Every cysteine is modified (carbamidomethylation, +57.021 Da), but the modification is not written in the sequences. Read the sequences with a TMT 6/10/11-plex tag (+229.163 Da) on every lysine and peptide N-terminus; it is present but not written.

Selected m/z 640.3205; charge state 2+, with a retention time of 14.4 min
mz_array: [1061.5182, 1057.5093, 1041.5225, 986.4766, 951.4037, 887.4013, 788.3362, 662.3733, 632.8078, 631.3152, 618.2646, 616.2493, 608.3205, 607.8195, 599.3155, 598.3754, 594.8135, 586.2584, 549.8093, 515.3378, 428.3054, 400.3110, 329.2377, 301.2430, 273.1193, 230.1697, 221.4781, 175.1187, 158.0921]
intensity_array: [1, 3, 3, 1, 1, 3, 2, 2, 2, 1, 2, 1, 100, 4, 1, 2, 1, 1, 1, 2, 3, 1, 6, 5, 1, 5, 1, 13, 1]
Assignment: VVSM(+15.99)PCADR [99%]
Modifications: oxidation on M4; Elemental formula: C49[13C]4H91N14[15N]O17S2; Calculated mass: 1278.6263 Da; Precursor error: +0.1 ppm; Intensity explained: 90%; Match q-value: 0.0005; Order not shown by the fragments: P5-D8
Fragment matches: 158.0921: y1-NH3 | 175.1187: y1 | 230.1697: cleaved tag | 273.1193: y2-NH3 | 301.2430: a1 | 329.2377: b1 | 400.3110: a2 | 428.3054: b2 | 515.3378: b3 | 598.3754: b4-CH4SO | 608.3205: parent-CH4SO++ | 618.2646: y5 | 631.3152: parent-H2O++ | 662.3733: b4 | 788.3362: y7-CH4SO | 887.4013: y8-CH4SO | 951.4037: y8 | 1041.5225: b8-CH4SO

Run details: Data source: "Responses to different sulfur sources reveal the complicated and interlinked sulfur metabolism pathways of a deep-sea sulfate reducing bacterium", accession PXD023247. The sample analysed here came from Oceanidesulfovibrio marinus. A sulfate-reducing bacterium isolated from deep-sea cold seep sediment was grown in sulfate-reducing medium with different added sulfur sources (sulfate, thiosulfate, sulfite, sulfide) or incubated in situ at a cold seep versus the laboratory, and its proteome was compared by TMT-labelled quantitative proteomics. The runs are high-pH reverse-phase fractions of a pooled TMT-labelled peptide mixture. Recorded for this sample: run type: fraction series; strain: CS1; material: cells. Digestion enzyme: trypsin. Mass spectrometer: Q Exactive Plus. Fragmentation method: HCD.